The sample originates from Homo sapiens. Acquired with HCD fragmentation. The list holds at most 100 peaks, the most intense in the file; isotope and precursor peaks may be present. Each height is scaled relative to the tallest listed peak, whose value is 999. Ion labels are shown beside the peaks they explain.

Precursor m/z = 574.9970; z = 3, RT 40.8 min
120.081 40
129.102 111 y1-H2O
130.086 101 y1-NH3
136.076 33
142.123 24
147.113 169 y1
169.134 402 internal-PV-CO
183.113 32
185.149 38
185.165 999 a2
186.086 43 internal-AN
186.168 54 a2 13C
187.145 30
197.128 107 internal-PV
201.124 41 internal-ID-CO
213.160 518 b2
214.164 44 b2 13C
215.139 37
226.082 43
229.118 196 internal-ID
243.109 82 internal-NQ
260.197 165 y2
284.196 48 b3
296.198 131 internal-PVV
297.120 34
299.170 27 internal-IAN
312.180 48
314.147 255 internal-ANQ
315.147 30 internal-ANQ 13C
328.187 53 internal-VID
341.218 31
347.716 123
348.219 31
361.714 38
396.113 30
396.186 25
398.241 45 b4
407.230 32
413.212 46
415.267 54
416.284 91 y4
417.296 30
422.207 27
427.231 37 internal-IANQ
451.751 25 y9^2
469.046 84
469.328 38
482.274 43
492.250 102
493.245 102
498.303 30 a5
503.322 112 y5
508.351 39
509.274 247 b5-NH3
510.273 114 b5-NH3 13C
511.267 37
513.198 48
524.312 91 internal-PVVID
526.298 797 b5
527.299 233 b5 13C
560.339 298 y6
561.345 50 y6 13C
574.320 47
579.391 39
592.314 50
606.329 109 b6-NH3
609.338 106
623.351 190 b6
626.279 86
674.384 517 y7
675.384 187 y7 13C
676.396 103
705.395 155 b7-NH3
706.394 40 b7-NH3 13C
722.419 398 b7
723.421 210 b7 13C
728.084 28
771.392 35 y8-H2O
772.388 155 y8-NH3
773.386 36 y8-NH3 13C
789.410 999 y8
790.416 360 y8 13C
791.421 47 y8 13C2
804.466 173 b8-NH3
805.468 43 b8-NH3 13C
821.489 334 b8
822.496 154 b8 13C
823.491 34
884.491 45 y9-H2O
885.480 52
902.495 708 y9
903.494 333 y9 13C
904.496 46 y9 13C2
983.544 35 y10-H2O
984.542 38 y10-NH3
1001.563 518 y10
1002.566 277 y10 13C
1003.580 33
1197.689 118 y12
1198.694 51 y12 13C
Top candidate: VIANQPVVIDNGSGVIK - confident
Calculated monoisotopic mass: 1721.9676 Da; Precursor error: +0.9 ppm; Bonds covered: 14 of 16; Organism: Homo sapiens; Neutral mass: 1721.969 Da